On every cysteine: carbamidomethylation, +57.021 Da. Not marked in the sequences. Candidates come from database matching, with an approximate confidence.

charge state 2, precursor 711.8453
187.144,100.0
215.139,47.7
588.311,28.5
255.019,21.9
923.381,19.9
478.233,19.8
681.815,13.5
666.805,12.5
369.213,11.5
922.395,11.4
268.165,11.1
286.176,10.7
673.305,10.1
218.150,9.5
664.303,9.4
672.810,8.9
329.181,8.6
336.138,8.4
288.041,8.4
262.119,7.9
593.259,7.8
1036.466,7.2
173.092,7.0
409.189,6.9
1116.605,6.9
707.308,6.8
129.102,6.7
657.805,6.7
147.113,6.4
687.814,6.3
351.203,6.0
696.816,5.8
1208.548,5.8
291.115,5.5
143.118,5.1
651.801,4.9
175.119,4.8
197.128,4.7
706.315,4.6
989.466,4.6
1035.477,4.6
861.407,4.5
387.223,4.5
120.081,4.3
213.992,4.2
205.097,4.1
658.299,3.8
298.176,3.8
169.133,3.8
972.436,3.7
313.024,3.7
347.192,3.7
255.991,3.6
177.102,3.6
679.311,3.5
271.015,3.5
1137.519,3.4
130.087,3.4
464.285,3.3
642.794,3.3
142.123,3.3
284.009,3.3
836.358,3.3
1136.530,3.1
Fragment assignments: 129.102: y1-H2O, 130.087: y1-NH3, 147.113: y1, 173.092: int AT, 187.144: a2, 197.128: b2-H2O, 215.139: b2, 218.150: y2, 268.165: b3-H2O, 286.176: b3, 329.181: y3-H2O, 347.192: y3, 369.213: b4-H2O, 387.223: b4, 478.233: y4, 593.259: y5, 707.308: y6, 836.358: y7, 923.381: y8, 1036.466: y9, 1137.519: y10, 1208.548: y11
Sequence: TLATLSENN(deam)MEAK
Match confidence: 0.95
Theoretical neutral mass: 1421.6708 Da
Share of listed intensity explained: 52%
Protein's organism: Homo sapiens
Precursor neutral mass: 1421.676 Da
Order not fixed by the main ion series: T1-L2

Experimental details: Species sampled: Homo sapiens. The enzyme used for digestion was trypsin. Fragmentation was carried out by HCD.